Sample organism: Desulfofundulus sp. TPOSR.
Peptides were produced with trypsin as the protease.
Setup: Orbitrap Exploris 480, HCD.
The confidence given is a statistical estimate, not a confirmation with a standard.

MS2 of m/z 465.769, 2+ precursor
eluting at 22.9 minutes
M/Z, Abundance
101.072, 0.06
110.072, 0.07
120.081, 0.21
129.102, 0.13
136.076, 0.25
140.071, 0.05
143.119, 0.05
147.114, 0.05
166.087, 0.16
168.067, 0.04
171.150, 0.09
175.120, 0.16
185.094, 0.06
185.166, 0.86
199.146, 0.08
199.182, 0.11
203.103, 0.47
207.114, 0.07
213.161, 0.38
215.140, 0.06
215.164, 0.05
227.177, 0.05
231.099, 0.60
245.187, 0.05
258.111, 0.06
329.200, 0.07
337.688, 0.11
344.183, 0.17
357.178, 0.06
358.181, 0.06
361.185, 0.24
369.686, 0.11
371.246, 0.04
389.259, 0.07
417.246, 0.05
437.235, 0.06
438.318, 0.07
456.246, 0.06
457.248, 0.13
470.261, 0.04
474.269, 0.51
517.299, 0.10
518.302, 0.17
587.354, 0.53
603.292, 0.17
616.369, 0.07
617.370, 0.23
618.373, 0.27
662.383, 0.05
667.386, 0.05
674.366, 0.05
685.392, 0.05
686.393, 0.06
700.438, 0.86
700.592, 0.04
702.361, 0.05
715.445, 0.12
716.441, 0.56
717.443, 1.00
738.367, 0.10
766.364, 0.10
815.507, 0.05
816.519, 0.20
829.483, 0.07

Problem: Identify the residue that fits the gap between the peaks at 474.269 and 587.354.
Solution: A gap of 113.085 fits leucine or isoleucine (L/I), residue mass 113.084.

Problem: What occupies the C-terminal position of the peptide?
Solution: Arginine, i.e. R.

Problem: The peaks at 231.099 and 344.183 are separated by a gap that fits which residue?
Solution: The gap is 113.084, which matches leucine or isoleucine (L/I), residue mass 113.084.

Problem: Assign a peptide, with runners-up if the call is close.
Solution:
#1 TELLIGER - 99%

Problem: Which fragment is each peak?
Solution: 175.120 -> y1, 203.103 -> a2, 231.099 -> b2, 344.183 -> b3, 361.185 -> y3, 474.269 -> y4, 587.354 -> y5, 700.438 -> y6, 829.483 -> y7

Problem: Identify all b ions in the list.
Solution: b2 and b3.

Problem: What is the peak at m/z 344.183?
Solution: For m/z 344.183, the assignment is b3: the first 3 residues (TEL), charge 1+.